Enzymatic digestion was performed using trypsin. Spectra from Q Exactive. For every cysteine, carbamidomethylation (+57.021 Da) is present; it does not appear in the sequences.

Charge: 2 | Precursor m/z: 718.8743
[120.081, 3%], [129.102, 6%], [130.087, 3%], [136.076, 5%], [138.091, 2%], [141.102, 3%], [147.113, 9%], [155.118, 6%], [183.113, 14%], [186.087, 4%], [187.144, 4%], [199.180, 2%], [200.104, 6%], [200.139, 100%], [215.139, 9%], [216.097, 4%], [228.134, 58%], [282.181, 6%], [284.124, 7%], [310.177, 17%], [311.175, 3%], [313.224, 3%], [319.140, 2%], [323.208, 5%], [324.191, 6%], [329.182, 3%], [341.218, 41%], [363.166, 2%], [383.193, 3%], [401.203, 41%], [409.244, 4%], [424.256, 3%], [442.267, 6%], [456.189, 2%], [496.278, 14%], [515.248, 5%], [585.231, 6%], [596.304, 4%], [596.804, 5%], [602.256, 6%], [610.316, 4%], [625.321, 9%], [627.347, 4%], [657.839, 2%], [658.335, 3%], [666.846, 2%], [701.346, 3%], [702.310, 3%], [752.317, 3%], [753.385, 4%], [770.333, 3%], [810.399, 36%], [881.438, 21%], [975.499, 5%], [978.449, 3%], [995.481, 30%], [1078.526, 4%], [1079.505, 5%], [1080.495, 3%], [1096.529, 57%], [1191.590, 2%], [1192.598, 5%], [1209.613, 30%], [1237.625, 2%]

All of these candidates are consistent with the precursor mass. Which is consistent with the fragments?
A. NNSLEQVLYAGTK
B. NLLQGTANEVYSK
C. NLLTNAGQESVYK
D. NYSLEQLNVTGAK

C, which is NLLTNAGQESVYK. For the b and y ions, the match counts are 1 for A, 9 for B, 15 for C and 1 for D.

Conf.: 0.99
Ion assignments: 129.102 = y1-H2O, 130.087 = y1-NH3, 136.076 = immonium Y, 147.113 = y1, 186.087 = internal-NA, 187.144 = internal-LT-CO, 200.139 = a2, 215.139 = internal-LT, 216.097 = internal-TN, 228.134 = b2, 310.177 = y2, 313.224 = a3, 323.208 = b3-H2O, 324.191 = b3-NH3, 329.182 = internal-LTN, 341.218 = b3, 409.244 = y3, 424.256 = b4-H2O, 442.267 = b4, 496.278 = y4, 596.304 = y11-H2O²⁺, 596.804 = y11-H2O²⁺ M+1, 610.316 = b6-NH3, 625.321 = y5, 627.347 = b6, 753.385 = y6, 810.399 = y7, 881.438 = y8, 978.449 = y9-NH3, 995.481 = y9, 1078.526 = y10-H2O, 1079.505 = y10-NH3, 1096.529 = y10, 1209.613 = y11